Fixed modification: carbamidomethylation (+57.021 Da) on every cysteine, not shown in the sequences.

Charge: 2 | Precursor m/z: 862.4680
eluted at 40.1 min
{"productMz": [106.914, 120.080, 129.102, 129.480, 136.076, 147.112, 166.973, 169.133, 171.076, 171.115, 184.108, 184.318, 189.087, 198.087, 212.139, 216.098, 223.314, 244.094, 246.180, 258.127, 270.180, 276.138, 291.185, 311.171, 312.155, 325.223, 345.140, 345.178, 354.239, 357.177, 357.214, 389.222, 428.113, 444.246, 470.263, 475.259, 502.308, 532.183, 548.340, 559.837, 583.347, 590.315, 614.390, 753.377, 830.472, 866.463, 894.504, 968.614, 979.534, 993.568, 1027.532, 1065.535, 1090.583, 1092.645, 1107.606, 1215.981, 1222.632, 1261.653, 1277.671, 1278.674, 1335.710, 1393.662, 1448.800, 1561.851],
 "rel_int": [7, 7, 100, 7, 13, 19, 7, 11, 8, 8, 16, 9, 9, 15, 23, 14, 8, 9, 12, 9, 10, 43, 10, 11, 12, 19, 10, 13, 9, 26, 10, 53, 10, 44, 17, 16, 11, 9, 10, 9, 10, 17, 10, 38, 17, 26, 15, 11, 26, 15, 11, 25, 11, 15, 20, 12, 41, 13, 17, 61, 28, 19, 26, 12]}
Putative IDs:
1. M[Oxidation]KLIDQLLYTDQVK [99%]
Modified residues: oxidation on M1
Calculated mass: 1722.9226 Da
Cleavages seen: 9 of 13
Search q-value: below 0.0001
Protein match: Signal peptide peptidase SppA (sppA, A0A2A6EEE4)
Location: 255-268
Taxon: Prevotella intermedia
Neutral mass: 1722.921 Da
Order taken from the database: M1-K2, Q6-L7, T10-Q12
Marked peaks: 129.102 = y_1-H2O+; 136.076 = immonium Y; 147.112 = y_1+; 212.139 = b_2-CH4SO+; 246.180 = y_2+; 258.127 = b_2-H2O+; 276.138 = b_2+; 325.223 = b_3-CH4SO+; 345.140 = int(TDQ); 357.177 = int(IDQ); 357.214 = y_3-NH3+; 389.222 = b_3+; 470.263 = int(LIDQ); 502.308 = b_4+; 590.315 = y_5+; 753.377 = y_6+; 830.472 = prec-CH4SO++; 866.463 = y_7+; 1090.583 = y_9-NH3+; 1107.606 = y_9+; 1222.632 = y_10+; 1335.710 = y_11+; 1448.800 = y_12+

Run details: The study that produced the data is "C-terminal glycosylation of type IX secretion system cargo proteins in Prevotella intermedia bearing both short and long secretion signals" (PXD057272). The biological source of the sample is Prevotella intermedia ATCC 25611 = DSM 20706. Sample conditions: strain: ATCC 25611; medium: brain-heart infusion and tryptic soy broth with hemin, vitamin K and cysteine; time: 24 h growth. Digestion was done with trypsin. The instrument in this experiment was Orbitrap Fusion Lumos.